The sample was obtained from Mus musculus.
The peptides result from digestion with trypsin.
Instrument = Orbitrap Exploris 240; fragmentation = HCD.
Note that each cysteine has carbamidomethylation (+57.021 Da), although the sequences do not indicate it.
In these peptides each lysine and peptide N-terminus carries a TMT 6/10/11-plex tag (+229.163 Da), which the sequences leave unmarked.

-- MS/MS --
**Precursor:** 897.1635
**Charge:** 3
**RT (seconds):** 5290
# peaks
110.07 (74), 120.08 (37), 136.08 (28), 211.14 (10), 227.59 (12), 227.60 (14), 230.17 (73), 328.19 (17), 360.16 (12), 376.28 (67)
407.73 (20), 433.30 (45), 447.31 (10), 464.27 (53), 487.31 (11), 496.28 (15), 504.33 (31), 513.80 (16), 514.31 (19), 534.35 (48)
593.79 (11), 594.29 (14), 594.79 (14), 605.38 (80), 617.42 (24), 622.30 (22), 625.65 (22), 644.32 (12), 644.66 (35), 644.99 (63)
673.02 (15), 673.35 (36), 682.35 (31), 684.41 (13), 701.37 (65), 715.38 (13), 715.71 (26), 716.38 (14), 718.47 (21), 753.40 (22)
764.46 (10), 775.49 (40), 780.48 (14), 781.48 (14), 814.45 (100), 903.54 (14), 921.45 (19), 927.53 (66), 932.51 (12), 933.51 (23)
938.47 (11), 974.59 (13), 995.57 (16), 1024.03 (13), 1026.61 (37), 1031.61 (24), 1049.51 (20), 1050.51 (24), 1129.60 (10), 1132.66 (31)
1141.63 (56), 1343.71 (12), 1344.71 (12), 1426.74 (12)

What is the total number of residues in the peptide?
Peptide length = 23 residues.

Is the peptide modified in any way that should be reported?
Modifications to report: none.

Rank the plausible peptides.
DLGADIIVDMATLTGAQGIATGK, 99%

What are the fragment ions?
376.28 → y1
433.30 → y2
534.35 → y3
605.38 → y4
718.47 → y5
775.49 → y6
903.54 → y7
974.59 → y8
1031.61 → y9
1132.66 → y10
701.37 → b5
814.45 → b6
927.53 → b7
1026.61 → b8
1141.63 → b9
1343.71 → b11
1426.74 → b12-H2O
487.31 → a3
328.19 → int(IVD)
230.17 → intact tag
1344.71 → b11 isotope

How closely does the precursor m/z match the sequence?
The m/z should be 897.1664 in theory, so the error is -3.2 ppm.